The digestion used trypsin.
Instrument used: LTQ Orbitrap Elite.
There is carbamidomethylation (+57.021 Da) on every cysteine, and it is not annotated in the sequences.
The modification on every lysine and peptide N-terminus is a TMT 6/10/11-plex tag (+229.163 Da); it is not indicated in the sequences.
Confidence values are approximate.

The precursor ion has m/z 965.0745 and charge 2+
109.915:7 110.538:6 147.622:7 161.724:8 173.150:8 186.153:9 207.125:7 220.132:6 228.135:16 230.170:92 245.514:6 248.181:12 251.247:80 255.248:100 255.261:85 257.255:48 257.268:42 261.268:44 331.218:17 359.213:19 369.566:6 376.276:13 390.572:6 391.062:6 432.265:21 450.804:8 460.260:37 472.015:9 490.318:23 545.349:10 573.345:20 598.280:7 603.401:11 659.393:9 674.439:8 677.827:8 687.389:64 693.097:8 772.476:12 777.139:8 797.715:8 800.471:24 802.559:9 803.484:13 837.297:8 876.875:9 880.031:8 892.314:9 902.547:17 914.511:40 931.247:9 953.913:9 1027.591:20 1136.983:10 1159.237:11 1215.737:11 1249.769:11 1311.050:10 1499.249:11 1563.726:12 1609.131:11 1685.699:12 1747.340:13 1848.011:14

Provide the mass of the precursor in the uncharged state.
1928.134 Da = 2 × (m/z − 1.00728).

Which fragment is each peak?
whole tag	230.170
b4	687.389
b6	914.511
b2	460.260
b5	800.471
y2	490.318
a2	432.265
b3	573.345
b7	1027.591
b1	359.213
y6	902.547
a1	331.218
y1	376.276
y5	803.484
a5	772.476
y3	603.401
a3	545.349
a4	659.393
y4	674.439

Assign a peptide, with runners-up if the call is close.
ETLNINIVEALNK (confident, 99%)

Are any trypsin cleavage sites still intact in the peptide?
None were missed.

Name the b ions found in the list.
b1, b2, b3, b4, b5, b6 and b7.

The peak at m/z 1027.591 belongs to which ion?
Identity of m/z 1027.591: b7 - the first 7 residues (ETLNINI), charge 1+.